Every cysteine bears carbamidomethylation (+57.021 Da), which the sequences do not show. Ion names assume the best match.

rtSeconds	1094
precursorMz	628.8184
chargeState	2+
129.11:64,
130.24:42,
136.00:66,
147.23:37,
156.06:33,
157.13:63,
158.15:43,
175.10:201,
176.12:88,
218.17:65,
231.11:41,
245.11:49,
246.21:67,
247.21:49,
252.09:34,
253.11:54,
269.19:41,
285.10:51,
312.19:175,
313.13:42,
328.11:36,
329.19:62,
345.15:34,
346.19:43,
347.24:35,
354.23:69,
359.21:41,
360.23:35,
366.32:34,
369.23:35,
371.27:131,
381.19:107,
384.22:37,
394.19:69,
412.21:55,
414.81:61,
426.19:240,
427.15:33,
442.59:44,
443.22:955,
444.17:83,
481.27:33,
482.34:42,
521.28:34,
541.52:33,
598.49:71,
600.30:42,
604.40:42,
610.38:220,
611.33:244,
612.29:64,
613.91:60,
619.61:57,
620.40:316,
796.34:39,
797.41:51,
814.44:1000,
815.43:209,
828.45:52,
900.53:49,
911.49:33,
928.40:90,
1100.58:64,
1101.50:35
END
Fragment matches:
175.10 → y1
329.19 → y3
604.40 → y6
359.21 → y7++
814.44 → y8
1100.58 → y11
328.11 → b3
443.22 → b4
928.40 → b9
157.13 → y1-H2O
312.19 → y3-NH3
796.34 → y8-H2O
797.41 → y8-NH3
426.19 → b4-NH3
129.11 → a1
427.15 → b4-NH3 isotope
444.17 → b4 isotope
815.43 → y8 isotope
1101.50 → y11 isotope
Candidate: RGNDPLTSSPGR [confident]
PTMs: none
Molecular formula: C50H85N19O19
Calculated monoisotopic mass: 1255.6269 Da
Cleavages seen: 7 of 11
Residues the ladder does not order: G2-N3, T7-S9, P10-G11

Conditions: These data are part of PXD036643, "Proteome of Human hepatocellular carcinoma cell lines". The biological source of the sample is Homo sapiens. Conditions of this sample: run type: fraction series; strain: HCCLM3; material: cultured cells; health: hepatocellular carcinoma; medium: DMEM with 10% fetal bovine serum; extract: whole-cell lysate tryptic peptides, high-pH reversed-phase fractionated; fraction: 2. Cleaved with trypsin. Fragmentation was carried out by HCD, with Q Exactive HF as the instrument. The fragment scans are low resolution (about ±0.5 m/z).